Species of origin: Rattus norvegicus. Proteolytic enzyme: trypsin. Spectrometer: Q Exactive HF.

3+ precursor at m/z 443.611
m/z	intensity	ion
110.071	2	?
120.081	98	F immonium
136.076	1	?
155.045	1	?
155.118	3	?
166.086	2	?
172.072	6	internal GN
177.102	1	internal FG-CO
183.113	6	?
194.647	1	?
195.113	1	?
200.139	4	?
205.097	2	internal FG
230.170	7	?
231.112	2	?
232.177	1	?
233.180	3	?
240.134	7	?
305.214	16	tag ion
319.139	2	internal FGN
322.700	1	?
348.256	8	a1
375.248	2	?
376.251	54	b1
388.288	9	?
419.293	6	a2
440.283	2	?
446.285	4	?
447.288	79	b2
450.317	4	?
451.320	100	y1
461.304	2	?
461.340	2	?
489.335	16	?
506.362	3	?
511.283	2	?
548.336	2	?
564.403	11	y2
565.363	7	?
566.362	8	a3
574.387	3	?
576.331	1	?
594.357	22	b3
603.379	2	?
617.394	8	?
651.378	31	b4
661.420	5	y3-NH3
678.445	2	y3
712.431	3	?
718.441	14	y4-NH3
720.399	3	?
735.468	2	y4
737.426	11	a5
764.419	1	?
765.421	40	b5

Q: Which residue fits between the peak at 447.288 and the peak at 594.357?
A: Between the peaks lies a gap of 147.069, matching phenylalanine (F), for which the residue mass is 147.068.

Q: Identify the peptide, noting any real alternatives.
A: [TMTpro]-AAFGNIK[TMTpro] - almost certain

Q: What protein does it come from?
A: EFR3 homolog B (Efr3b, A0A8I5ZM57), residues 243 to 249.